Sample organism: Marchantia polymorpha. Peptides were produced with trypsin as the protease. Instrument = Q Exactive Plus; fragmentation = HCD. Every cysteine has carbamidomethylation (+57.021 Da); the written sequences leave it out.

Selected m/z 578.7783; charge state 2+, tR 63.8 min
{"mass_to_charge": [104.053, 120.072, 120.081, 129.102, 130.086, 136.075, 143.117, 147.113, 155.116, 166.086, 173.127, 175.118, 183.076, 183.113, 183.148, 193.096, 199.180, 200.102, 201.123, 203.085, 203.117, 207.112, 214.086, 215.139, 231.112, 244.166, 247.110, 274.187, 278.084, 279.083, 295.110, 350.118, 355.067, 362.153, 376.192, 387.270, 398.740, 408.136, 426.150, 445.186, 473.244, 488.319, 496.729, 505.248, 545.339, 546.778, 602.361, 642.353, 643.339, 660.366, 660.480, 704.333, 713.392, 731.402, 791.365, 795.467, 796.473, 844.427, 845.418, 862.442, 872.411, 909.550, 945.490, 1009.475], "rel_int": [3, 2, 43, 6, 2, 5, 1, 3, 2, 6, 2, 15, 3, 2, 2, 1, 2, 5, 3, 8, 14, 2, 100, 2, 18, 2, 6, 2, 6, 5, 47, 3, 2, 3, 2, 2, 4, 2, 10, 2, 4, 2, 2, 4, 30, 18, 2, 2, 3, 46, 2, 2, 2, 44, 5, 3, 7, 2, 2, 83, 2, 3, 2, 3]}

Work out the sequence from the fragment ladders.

For precursor m/z 578.7783 and charge 2+: neutral mass 1155.542 Da.

y series, reading in from the C-terminus, initial value water plus a proton (19.018):
y1 175.118: +156.100 = R
y2 274.187: +99.069 = V
y3 387.270: +113.083 = L/I
y4 488.319: +101.049 = T
y5 545.339: +57.020 = G
y6 660.366: +115.027 = tentatively D
y7 731.402: +71.036 = A
y8 862.442: +131.040 = M
y9 1009.475: +147.033 = M(+15.99)
From the final y ion to the whole peptide (MH+): 147.07 = F

Stepping through the b ions from the N-terminus, beginning from a proton (1.007):
b2 295.110: +294.103 = possibly F + M(+15.99), or M + Y
b3 426.150: +131.040 = M

Putting the steps together: FM[Oxidation]MA[115.027 Da]GTLVR. This is not a full sequence. I and L are not distinguished.

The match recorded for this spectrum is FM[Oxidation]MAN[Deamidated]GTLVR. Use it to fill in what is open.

N[Deamidated] accounts for the 115.027 gap (calc. 115.027).
Its calculated mass is 1155.542 Da, and the precursor gives 1155.542.

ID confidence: 99%
Fragment annotation: y8 = 862.44; b2 = 295.11; y6 = 660.37; y7 = 731.40; F immonium = 120.08; y5 = 545.34; parent-64^2+ = 546.78; b2-64 = 231.11; y1 = 175.12; b3 = 426.15; internal MA = 203.09; internal M[Oxidation]M = 279.08; y9-64^2+ = 473.24; y9^2+ = 505.25; b3-64 = 362.15; M immonium = 104.05; y6-17 = 643.34; internal M[Oxidation]MA = 350.12; y9 = 1009.48; y8-17 = 845.42; y4 = 488.32; y6-18 = 642.35; y7-18 = 713.39; y8-18 = 844.43; y2 = 274.19; internal TL = 215.14; y3 = 387.27; b3-18 = 408.14; y9-17^2+ = 496.73